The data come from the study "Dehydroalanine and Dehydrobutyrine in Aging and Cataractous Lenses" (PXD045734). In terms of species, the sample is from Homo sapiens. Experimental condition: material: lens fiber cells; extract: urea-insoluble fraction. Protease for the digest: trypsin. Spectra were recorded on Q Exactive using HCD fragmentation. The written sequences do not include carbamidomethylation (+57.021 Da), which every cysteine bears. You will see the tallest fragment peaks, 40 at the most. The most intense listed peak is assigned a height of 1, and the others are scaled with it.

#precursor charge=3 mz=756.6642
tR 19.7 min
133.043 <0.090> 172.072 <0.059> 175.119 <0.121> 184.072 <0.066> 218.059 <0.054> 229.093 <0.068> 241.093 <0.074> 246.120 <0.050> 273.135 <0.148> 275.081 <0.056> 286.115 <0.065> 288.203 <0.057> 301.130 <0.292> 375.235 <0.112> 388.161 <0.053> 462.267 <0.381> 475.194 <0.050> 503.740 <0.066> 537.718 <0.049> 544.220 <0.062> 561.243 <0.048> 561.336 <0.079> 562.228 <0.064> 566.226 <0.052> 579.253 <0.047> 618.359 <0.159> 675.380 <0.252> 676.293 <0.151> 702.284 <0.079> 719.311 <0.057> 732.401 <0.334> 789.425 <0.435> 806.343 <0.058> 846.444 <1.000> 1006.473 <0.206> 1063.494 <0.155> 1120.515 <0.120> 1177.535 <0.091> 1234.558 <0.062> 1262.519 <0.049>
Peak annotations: 175.119 (y1) | 288.203 (y2) | 375.235 (y3) | 462.267 (y4) | 561.336 (y5) | 618.359 (y6) | 675.380 (y7) | 732.401 (y8) | 789.425 (y9) | 846.444 (y10) | 1006.473 (y11) | 503.740 (y11²⁺) | 1063.494 (y12) | 1120.515 (y13) | 1177.535 (y14) | 1234.558 (y15) | 301.130 (b2) | 388.161 (b3) | 475.194 (b4) | 562.228 (b5) | 719.311 (b6) | 806.343 (b7) | 1262.519 (b15) | 229.093 (b4-H2O²⁺) | 544.220 (b5-H2O) | 702.284 (b6-NH3) | 537.718 (b12-NH3²⁺) | 566.226 (b13-NH3²⁺) | 273.135 (a2) | 172.072 (int. GGG) | 218.059 (int. GC) | 275.081 (int. GGC) | 133.043 (Imm-C(cam))
Assignment: HYSSSR[Deamidated]SGGGGGGGGCGGGGGVSSLR (0.90)
Precursor error: -1.1 ppm | Bonds covered: 21 of 25 | From protein: Keratin, type I cytoskeletal 10 (KRT10, P13645) | Position in protein: 10-35 | Taxon: Homo sapiens